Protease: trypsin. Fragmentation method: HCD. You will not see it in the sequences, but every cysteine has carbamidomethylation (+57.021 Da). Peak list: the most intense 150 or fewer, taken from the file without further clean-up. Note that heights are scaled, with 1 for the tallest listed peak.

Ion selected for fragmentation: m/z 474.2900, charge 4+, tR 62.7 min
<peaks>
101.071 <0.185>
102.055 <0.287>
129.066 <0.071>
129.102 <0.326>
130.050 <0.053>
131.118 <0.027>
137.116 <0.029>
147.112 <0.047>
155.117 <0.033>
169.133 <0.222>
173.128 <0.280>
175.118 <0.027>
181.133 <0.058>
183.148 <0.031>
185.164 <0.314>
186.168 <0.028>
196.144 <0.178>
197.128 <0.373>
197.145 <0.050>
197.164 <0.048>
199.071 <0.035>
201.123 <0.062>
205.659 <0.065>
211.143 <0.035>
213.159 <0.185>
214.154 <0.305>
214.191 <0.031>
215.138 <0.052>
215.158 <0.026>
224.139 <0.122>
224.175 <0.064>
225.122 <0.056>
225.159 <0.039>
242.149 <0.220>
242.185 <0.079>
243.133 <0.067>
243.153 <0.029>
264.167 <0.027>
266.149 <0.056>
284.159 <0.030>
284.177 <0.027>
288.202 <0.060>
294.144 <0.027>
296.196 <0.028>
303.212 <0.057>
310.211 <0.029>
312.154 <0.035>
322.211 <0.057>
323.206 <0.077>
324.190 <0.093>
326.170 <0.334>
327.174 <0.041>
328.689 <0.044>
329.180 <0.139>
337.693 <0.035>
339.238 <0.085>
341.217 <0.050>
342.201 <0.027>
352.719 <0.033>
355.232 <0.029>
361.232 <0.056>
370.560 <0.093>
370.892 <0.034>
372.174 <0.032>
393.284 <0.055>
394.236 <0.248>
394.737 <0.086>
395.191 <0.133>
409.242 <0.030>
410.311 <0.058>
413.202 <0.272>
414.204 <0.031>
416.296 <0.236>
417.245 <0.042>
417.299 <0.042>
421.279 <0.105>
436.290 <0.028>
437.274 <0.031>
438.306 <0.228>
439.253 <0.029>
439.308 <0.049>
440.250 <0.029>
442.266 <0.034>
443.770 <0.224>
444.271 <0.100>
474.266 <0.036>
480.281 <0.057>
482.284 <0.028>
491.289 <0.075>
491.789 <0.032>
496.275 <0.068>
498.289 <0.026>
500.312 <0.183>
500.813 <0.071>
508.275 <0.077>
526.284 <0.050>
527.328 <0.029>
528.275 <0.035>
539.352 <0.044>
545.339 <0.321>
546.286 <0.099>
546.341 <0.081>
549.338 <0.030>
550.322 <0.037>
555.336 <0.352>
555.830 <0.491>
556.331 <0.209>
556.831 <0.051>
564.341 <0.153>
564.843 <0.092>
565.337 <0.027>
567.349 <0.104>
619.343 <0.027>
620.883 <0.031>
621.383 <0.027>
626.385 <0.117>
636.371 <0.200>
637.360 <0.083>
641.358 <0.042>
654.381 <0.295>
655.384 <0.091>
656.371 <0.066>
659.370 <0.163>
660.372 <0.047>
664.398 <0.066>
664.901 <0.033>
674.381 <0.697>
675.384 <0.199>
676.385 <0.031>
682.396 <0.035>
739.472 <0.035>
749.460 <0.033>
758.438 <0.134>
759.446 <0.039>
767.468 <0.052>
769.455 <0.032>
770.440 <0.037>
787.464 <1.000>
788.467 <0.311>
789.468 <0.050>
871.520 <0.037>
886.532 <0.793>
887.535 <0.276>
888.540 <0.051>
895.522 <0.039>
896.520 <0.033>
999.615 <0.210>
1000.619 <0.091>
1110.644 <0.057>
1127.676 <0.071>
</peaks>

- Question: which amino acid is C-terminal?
  Lysine [K].

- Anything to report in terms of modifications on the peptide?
  None.

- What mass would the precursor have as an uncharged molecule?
  The m/z less the proton mass (1.00728), all multiplied by 4, is 1893.131 Da.

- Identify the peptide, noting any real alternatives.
  KLPVESIQIVLEELRK
Confidence in the match: 99%
Other possibilities: nothing close

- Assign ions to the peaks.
  - y1, 147.112
- y2, 303.212
- y3, 416.296
- y4, 545.339
- y5, 674.381
- y5++, 337.693
- y6, 787.464
- y6++, 394.236
- y7, 886.532
- y7++, 443.770
- y8, 999.615
- y8++, 500.312
- y9, 1127.676
- y9++, 564.341
- y10++, 620.883
- y11++, 664.398
- y15++++, 442.266
- b2, 242.185
- b3, 339.238
- b4, 438.306
- b5, 567.349
- b5++, 284.177
- b6, 654.381
- b7, 767.468
- b8, 895.522
- y1-H2O, 129.102
- y4-H2O, 527.328
- y4-H2O++, 264.167
- y5-H2O, 656.371
- y5-H2O++, 328.689
- y5-NH3++, 329.180
- y6-H2O, 769.455
- y6-NH3, 770.440
- y9-NH3, 1110.644
- y9-H2O++, 555.336
- y9-NH3++, 555.830
- b2-H2O, 224.175
- b2-NH3, 225.159
- b3-NH3, 322.211
- b4-NH3, 421.279
- b4-NH3++, 211.143
- b5-H2O, 549.338
- b5-NH3, 550.322
- b6-H2O, 636.371
- a2, 214.191
- a4, 410.311
- a5, 539.352
- a6, 626.385
- a7, 739.472
- internal PV-CO, 169.133
- internal SI-CO, 173.128
- internal IV-CO, 185.164
- internal PV, 197.128
- internal SI, 201.123
- internal IV, 213.159
- internal IQ-CO, 214.154
- internal LE-CO, 215.138
- internal LE-H2O, 225.122
- internal IQ, 242.149
- internal LE, 243.133
- internal LPV, 310.211
- internal VLE-H2O, 324.190
- internal PVE, 326.170
- internal QIV, 341.217
- internal VLE, 342.201
- internal IQI, 355.232
- internal LEE, 372.174
- internal PVES, 413.202
- internal LPVE, 439.253
- internal PVESI, 526.284
- internal EELR, 528.275
- imm. Q, 101.071
- imm. E, 102.055
- internal IV-CO 13C, 186.168
- internal IQ-CO 13C, 215.158
- internal IQ 13C, 243.153
- internal PVE 13C, 327.174
- y6++ 13C, 394.737
- internal PVES 13C, 414.204
- y3 13C, 417.299
- b4 13C, 439.308
- y7++ 13C, 444.271
- y8++ 13C, 500.813
- y4 13C, 546.341
- y9-NH3++ 13C, 556.331
- y9-NH3++ 13C2, 556.831
- y9++ 13C, 564.843
- y10++ 13C, 621.383
- b6 13C, 655.384
- y11++ 13C, 664.901
- y5 13C, 675.384
- y5 13C2, 676.385
- y6 13C, 788.467
- y6 13C2, 789.468
- y7 13C, 887.535
- y7 13C2, 888.540
- b8 13C, 896.520
- y8 13C, 1000.619